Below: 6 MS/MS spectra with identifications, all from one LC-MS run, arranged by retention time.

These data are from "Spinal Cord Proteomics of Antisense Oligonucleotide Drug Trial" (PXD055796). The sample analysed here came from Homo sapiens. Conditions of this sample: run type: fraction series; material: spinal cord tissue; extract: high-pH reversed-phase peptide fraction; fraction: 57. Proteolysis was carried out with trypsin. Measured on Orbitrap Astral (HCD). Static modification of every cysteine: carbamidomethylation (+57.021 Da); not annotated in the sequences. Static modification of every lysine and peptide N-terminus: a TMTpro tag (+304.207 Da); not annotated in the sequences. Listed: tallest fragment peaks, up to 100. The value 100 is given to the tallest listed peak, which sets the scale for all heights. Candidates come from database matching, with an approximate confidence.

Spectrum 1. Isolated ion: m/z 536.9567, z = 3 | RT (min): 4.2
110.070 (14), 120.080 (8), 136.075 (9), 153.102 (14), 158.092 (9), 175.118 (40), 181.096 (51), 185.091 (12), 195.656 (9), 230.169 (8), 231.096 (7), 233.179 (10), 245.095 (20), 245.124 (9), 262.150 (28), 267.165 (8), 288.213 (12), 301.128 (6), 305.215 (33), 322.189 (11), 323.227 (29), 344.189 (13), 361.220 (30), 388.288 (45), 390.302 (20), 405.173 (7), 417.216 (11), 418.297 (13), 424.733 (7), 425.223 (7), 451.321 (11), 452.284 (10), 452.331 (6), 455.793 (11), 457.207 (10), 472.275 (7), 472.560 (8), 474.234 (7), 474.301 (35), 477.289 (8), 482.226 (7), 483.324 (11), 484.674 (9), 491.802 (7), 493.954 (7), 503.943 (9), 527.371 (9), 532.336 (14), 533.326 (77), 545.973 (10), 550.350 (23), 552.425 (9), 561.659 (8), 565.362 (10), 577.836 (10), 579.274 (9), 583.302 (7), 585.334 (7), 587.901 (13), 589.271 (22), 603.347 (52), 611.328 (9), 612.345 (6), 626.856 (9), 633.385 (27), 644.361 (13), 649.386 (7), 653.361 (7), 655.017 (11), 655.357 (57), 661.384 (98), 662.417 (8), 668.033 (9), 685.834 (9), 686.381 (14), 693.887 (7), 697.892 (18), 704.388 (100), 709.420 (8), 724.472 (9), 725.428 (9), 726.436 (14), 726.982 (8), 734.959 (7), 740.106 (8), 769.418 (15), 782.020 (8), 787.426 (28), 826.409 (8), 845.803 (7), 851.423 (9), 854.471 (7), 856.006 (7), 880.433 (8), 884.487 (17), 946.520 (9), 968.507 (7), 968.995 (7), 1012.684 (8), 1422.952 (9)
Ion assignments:
ion	m/z
y1	175.118
y2	262.150
y3	361.220
y4	474.301
y5	603.347
y6	704.388
y7	851.423
b1	418.297
b2	533.326
b3	661.384
y1-NH3	158.092
y2-NH3	245.124
y3-NH3	344.189
y5-H2O	585.334
y6-H2O	686.381
y7-CH4SO	787.426
y7-H2O++	417.216
b3-NH3	644.361
a1	390.302
a3	633.385
whole tag	305.215
First choice: LDQPM(ox)TEIVSR 0.99
From protein: Ubiquitin-like modifier-activating enzyme 1 (UBA1, P22314)
Residues: 1011-1021

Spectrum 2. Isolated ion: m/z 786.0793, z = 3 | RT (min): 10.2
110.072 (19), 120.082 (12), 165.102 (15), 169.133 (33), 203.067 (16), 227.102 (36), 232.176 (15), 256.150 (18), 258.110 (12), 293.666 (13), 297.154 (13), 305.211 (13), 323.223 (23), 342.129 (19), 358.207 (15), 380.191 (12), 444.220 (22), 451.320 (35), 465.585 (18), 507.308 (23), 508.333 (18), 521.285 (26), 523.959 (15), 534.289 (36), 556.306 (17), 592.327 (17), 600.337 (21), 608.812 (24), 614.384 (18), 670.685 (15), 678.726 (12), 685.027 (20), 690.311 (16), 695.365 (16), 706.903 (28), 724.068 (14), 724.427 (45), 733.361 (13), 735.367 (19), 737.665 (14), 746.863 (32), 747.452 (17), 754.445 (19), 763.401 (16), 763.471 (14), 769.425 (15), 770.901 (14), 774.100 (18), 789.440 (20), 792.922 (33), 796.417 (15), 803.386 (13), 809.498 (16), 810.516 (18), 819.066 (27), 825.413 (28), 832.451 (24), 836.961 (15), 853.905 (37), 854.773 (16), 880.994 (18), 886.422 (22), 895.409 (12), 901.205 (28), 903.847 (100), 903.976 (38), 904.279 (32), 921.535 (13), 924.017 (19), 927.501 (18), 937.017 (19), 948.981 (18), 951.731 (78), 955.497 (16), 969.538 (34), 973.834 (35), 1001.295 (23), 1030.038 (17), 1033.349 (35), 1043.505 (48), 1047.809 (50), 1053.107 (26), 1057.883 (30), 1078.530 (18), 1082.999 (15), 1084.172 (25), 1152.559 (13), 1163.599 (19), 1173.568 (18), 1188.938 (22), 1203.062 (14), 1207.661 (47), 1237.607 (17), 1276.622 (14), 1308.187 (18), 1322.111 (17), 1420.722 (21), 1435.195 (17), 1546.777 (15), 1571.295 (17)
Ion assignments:
ion	m/z
y1	451.320
y2	614.384
y4	810.516
y7++	592.327
b2	534.289
b5	832.451
b8	1173.568
y5-H2O	921.535
imm(F)	120.082
First choice: NDAINPEDFPEPVYK 0.90
From protein: 1-phosphatidylinositol 4,5-bisphosphate phosphodiesterase beta-2 (PLCB2, Q00722)
Residues: 195-209

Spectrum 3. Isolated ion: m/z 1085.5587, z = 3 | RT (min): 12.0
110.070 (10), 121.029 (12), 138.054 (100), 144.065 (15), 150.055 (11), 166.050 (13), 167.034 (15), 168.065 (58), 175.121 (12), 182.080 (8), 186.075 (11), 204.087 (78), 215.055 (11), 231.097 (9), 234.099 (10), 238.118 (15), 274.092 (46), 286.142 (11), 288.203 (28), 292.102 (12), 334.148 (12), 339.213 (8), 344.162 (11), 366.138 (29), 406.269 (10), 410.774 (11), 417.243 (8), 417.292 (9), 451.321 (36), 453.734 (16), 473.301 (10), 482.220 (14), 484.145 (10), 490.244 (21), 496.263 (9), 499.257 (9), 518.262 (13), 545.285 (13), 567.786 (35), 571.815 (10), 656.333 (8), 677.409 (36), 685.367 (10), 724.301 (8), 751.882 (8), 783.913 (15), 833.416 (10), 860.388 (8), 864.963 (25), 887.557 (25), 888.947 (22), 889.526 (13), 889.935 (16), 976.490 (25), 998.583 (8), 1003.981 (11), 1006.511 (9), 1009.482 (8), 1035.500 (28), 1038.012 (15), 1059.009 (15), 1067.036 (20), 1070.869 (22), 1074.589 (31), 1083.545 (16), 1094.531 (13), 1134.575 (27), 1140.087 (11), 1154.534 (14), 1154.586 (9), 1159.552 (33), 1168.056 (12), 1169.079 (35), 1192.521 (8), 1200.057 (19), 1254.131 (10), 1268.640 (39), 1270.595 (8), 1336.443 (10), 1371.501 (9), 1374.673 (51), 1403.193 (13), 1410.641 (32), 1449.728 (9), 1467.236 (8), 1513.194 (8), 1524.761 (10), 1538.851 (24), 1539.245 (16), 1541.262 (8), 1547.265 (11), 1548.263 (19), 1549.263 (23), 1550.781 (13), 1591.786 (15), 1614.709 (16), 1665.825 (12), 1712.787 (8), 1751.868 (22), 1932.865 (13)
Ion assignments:
ion	m/z
y1	175.121
y2	288.203
y3	417.243
y18++	1083.545
y19++	1140.087
y21++	1268.640
y23++	1374.673
b1	406.269
b6	976.490
y8-H2O++	499.257
y9-NH3	1154.586
y13-NH3	1665.825
y13-NH3++	833.416
b14-NH3	1751.868
First choice: TTPDQELVPASEPVWERPWSVEEIR 0.90
From protein: WASH complex subunit 2C (WASHC2C, Q9Y4E1)
Residues: 5-29

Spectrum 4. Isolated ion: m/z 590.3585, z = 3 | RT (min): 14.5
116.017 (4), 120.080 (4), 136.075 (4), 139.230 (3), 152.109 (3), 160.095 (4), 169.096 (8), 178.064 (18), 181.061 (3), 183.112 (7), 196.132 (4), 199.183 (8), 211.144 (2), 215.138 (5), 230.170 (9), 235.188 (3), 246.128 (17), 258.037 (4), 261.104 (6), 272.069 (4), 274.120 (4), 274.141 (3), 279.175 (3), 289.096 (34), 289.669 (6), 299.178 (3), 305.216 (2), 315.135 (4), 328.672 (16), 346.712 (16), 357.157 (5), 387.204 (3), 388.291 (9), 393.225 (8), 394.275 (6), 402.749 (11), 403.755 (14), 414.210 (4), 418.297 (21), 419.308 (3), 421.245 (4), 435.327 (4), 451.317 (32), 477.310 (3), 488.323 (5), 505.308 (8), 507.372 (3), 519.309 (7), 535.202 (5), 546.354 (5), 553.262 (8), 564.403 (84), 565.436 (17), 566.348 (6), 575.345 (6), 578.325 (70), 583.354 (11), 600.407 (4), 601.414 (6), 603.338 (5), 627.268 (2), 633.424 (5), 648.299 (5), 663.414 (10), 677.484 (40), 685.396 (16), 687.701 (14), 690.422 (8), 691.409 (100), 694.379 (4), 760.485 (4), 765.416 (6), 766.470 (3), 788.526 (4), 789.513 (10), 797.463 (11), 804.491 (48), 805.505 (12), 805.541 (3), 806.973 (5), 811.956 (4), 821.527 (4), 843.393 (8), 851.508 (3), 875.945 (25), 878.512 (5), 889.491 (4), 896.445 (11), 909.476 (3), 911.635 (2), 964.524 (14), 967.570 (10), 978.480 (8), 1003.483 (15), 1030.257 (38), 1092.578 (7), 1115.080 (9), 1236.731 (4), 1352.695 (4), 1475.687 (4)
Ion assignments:
ion	m/z
y1	451.317
y2	564.403
y3	677.484
y4	805.541
b1	418.297
b2	578.325
b3	691.409
b4	804.491
b5	964.524
b6	1092.578
a3	663.414
internal-CIL	387.204
First choice: LCILCQILK 0.99
From protein: Spatacsin (SPG11, Q96JI7)
Residues: 1642-1650

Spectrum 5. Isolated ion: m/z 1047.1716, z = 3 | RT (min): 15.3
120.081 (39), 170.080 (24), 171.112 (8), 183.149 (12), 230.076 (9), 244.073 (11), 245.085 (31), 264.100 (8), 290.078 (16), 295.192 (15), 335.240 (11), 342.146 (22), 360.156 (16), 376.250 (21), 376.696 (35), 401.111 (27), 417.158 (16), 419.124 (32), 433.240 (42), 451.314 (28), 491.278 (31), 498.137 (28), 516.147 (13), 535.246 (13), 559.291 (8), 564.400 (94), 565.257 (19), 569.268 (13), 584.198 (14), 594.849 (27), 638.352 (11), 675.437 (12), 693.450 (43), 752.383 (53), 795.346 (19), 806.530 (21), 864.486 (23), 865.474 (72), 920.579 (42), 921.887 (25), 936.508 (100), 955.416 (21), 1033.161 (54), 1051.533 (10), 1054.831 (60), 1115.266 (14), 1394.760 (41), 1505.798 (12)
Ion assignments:
ion	m/z
y1	451.314
y2	564.400
y3	693.450
y4	806.530
y5	920.579
y9	1394.760
b1	376.250
b2	491.278
b3	638.352
b4	752.383
b5	865.474
b6	936.508
b7	1051.533
y3-H2O	675.437
y10-H2O	1505.798
internal-DN	230.076
internal-EC	290.078
internal-DPF	360.156
internal-ECE-H2O	401.111
internal-ECE	419.124
imm(F)	120.081
First choice: ADFNLADFECEEDPFDNLELK 0.99
From protein: Ubiquitin-associated protein 1 (UBAP1, Q9NZ09)
Residues: 152-172

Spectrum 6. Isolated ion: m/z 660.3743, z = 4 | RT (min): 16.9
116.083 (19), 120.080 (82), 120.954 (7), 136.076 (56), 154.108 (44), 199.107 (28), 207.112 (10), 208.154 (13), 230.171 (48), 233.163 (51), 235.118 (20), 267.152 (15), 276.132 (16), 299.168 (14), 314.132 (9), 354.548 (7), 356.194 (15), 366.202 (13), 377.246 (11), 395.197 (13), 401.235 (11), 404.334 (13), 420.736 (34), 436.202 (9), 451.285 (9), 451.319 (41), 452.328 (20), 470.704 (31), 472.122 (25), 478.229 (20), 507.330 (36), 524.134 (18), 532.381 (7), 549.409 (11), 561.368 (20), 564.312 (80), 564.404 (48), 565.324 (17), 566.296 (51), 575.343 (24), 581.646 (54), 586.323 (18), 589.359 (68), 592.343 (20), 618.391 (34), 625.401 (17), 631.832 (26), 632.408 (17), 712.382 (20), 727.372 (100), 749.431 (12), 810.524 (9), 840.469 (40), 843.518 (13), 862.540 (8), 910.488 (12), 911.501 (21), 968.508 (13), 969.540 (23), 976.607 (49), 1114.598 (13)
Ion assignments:
ion	m/z
y1	451.319
y2	564.404
y6	976.607
b2	564.312
b3	727.372
b4	840.469
b5	911.501
b6	968.508
internal-AGF	276.132
internal-SPE	314.132
imm(F)	120.080
imm(Y)	136.076
First choice: VCYIAGFFLTVSPESVLK 0.90
From protein: Adenosine kinase (ADK, P55263)
Residues: 181-198